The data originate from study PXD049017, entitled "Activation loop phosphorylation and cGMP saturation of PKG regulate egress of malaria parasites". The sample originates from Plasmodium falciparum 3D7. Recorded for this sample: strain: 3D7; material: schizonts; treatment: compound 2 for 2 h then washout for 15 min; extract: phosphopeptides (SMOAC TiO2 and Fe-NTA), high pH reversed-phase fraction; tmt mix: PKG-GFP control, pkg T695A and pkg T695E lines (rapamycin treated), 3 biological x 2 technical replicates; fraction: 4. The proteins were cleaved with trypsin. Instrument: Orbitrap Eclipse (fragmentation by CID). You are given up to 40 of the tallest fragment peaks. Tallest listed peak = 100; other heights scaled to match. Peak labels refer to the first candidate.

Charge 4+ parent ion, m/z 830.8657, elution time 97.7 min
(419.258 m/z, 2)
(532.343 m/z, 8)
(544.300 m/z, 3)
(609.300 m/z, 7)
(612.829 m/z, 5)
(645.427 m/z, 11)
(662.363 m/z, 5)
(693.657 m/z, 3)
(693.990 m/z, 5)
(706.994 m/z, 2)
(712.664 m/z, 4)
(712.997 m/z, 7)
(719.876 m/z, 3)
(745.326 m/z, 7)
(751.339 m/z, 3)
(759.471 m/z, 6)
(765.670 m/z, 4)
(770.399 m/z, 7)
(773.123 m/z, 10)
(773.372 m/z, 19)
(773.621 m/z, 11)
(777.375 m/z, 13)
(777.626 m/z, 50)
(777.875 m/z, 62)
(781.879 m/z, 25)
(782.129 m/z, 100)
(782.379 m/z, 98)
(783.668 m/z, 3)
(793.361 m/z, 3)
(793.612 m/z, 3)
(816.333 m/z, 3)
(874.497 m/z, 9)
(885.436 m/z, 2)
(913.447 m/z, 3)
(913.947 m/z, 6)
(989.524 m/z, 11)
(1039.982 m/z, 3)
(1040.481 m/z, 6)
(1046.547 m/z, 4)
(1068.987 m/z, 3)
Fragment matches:
* 544.300 = y6^2+
* 612.829 = y7^2+
* 662.363 = y8^2+
* 719.876 = y9^2+
* 770.399 = y10^2+
* 913.447 = y13^2+
* 609.300 = y13^3+
* 816.333 = y18^3+
* 419.258 = b1
* 532.343 = b2
* 645.427 = b3
* 759.471 = b4
* 874.497 = b5
* 989.524 = b6
* 1046.547 = b7
* 913.947 = y13^2+ 13C
ID: [+304.2071]-NILNDDGS[+79.9663]S[+79.9663]DGNDTDVHSMFDRK[+304.2071]
Posterior probability: 98%
Alternative assignments: -
Modified residues: a TMTpro tag on the N-terminus, phosphorylation on S8, phosphorylation on S9 and a TMTpro tag on K23 | Chemical formula: C118[13C]14H210N34[15N]4O55P2S | Cleavages seen: 13 of 22 | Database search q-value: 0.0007 | From protein: cAMP-dependent protein kinase regulatory subunit (PF3D7_1223100, Q7KQK0) | Position in protein: 106-128 | Neutral mass: 3319.434 Da